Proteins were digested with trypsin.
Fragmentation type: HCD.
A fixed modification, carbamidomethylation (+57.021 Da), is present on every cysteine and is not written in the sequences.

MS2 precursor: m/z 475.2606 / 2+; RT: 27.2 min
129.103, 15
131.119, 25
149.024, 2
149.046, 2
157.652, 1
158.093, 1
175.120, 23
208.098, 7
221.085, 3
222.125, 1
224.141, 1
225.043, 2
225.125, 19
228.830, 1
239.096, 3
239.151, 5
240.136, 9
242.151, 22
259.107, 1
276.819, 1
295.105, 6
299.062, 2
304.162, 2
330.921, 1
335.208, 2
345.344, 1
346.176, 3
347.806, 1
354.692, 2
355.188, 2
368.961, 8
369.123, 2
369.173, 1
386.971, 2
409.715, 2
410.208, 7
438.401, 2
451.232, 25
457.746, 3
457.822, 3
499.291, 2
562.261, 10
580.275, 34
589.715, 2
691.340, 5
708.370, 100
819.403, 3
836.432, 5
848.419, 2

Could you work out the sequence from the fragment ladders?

Precursor (2+) at m/z 475.2606: neutral mass 948.507 Da.

y series, read from the C-terminus, beginning at water plus a proton (19.018):
y1 175.120: +156.102 = R
y2 304.162: +129.042 = E
y3 451.232: +147.070 = F
y4 580.275: +129.043 = E
y5 708.370: +128.095 = K
y6 836.432: +128.062 = Q
Intact peptide (MH+) less the final y ion: 113.08 = L/I

b-ion ladder, read starting at the N-terminus, from a single proton (1.007):
b2 242.151: +241.144 = a gap (could be L/I + Q, in either order)
b4 499.291: +257.140 = a gap (could be E + K, or R + T, in either order)
End of the b ladder to MH+ - H2O: 432.21 = an unread stretch

It matches LQKEFER, which is 948.503 Da by calculation. Note that the steps do not separate L from I.

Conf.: very high
Identified fragments: 158.093: y1-NH3, 175.120: y1, 224.141: b2-H2O, 225.125: b2-NH3, 242.151: b2, 304.162: y2, 346.176: y5-NH3++, 354.692: y5++, 409.715: y6-H2O++, 410.208: y6-NH3++, 451.232: y3, 499.291: b4, 562.261: y4-H2O, 580.275: y4, 691.340: y5-NH3, 708.370: y5, 819.403: y6-NH3, 836.432: y6